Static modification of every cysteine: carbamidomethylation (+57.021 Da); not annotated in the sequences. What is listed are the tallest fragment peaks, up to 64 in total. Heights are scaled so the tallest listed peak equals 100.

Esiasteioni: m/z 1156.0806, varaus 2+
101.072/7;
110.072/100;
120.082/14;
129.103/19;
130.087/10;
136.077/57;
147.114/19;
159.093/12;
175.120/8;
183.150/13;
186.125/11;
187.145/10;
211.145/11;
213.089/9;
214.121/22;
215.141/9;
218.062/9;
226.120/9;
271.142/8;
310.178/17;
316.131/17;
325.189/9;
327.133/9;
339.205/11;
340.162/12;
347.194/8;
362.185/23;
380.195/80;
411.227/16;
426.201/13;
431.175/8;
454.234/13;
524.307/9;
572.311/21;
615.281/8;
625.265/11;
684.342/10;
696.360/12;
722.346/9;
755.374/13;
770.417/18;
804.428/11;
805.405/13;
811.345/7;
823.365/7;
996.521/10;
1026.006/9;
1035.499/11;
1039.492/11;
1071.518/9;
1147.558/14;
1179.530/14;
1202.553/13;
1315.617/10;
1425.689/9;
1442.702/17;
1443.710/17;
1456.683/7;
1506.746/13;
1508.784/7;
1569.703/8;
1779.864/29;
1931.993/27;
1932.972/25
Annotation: 147.11: y1 | 310.18: y2 | 411.23: y3 | 524.31: y4 | 684.34: y5 | 755.37: y6 | 996.52: y8 | 1506.75: y12 | 1931.99: y16 | 380.20: b3 | 1039.49: b9 | 1202.55: b10 | 1315.62: b11 | 1443.71: b12 | 722.35: b12++ | 129.10: y1-H2O | 130.09: y1-NH3 | 1026.01: y17-H2O++ | 362.19: b3-H2O | 1425.69: b12-H2O | 805.41: b14-H2O++ | 215.14: a2 | 1147.56: precursor-NH3++ | 213.09: internal PD | 327.13: internal PDN | 426.20: internal PDNV | 101.07: imm. Q | 110.07: imm. H | 136.08: imm. Y
Peptide candidates:
1. ELHPDNVYAYIQLACITYK - confident
Modifications: only the fixed ones; Formula: C106H159N25O31S; Share of listed intensity explained: 57%; Cleavages seen: 12 of 18; Protein's organism: Candida albicans; Observed mass: 2310.147 Da
Looks chimeric with: NVGCVPINYLMEDAATAEVSR (2+, m/z 1155.05): 175.12: y1 | 214.12: b2 | 271.14: b3 | 431.18: b4 | 804.43: y8 | 1179.53: y11 | 1779.86: y16

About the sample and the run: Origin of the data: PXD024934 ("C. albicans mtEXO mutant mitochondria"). Sample origin: Candida albicans. Sample details: material: isolated mitochondria; extract: FASP trypsin digest. Enzyme: trypsin. Acquired on LTQ Orbitrap Elite with HCD.